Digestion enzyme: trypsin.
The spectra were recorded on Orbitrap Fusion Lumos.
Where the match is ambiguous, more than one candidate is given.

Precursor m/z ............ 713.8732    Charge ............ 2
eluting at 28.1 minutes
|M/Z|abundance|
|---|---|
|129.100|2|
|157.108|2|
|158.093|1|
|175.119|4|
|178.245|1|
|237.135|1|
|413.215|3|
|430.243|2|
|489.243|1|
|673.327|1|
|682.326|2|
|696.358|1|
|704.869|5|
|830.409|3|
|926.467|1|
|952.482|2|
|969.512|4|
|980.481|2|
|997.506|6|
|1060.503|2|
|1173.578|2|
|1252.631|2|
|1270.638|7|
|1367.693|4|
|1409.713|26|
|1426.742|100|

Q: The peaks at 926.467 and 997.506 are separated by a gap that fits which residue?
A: Gap: 71.039 | Match: alanine (A) | Residue mass: 71.037

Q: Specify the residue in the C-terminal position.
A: The residue is arginine (R).

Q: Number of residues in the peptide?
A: Its length is 14 residues.

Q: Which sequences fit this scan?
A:
1. RPLTEGQSGAPASR 0.99

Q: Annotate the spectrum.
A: 175.12 (y(1)), 430.24 (y(4)), 830.41 (y(9)), 1060.50 (y(11)), 1173.58 (y(12)), 1270.64 (y(13)), 926.47 (b(9)), 997.51 (b(10)), 1252.63 (b(13)), 157.11 (y(1)-H2O), 158.09 (y(1)-NH3), 413.22 (y(4)-NH3), 237.14 (b(2)-NH3), 980.48 (b(10)-NH3), 969.51 (a(10)), 704.87 (p-H2O(2+)), 1426.74 (p)

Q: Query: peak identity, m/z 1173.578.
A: The signal at m/z 1173.578 corresponds to y(12), namely the last 12 residues (LTEGQSGAPASR), charge 1+.